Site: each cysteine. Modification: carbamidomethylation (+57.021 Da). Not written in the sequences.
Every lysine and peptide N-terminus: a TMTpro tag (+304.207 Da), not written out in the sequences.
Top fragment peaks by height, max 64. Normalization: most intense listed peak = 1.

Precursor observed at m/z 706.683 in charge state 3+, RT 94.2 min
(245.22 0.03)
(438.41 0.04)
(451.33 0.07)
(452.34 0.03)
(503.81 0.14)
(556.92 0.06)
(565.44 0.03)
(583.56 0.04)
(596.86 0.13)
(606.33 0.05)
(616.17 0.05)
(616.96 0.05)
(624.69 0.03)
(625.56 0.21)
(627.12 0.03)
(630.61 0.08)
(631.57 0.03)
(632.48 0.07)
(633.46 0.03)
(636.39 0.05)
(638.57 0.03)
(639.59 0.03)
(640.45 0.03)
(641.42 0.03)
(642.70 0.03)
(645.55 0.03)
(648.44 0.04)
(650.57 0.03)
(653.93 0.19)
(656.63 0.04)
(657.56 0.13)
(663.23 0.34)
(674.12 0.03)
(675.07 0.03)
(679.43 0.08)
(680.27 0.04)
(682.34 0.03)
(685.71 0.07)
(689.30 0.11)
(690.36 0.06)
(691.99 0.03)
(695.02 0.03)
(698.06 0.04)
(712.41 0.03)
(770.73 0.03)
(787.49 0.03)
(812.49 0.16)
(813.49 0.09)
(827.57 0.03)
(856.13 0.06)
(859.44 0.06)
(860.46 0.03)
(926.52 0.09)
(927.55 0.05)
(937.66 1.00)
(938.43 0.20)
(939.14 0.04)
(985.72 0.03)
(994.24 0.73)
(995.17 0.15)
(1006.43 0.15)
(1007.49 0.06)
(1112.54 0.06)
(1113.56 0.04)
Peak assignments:
* 937.66 = b12++
* 994.24 = b13++
* 653.93 = b7++
* 812.49 = y7
* 1006.43 = b5
* 503.81 = b5++
* 596.86 = b6++
* 926.52 = y8
* 813.49 = y7 isotope
* 859.44 = b4
* 1112.54 = y9
* 556.92 = y9++
* 1007.49 = b5 isotope
* 927.55 = y8 isotope
* 1113.56 = y9 isotope
* 860.46 = b4 isotope
* 827.57 = b10++
* 712.41 = b3
* 245.22 = y2
Best candidate: DYEFM(ox)WNPHLGYIL (0.99)
Mods: oxidation on M5; Molecular formula: C95[13C]7H141N19[15N]2O26S; Theoretical neutral mass: 2117.0253 Da; Organism: Homo sapiens; Observed mass: 2117.027 Da; Peptide ends: one end was not made by the enzyme

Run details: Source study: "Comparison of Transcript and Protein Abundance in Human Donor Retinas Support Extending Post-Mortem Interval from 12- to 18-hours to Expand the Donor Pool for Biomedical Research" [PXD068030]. The sample originates from Homo sapiens. Retina punches were lysed in SDS/TEAB by bead beating and sonication, then S-Trap trypsin digested and TMTpro 16-plex labelled. The mixture was split into 20 online high-pH fractions, then run on low-pH 140-min RP LC on an Orbitrap Eclipse with SPS-MS3. Conditions of this sample: material: retina (macular punch inferior to fovea); mixed in multiplex: post-mortem interval 12 h and 18 h, 7 donors; fraction: high pH fraction 27% acetonitrile. Cleaved with trypsin. Recorded with CID fragmentation (instrument: Orbitrap Eclipse). Fragment tolerance: 0.5 m/z.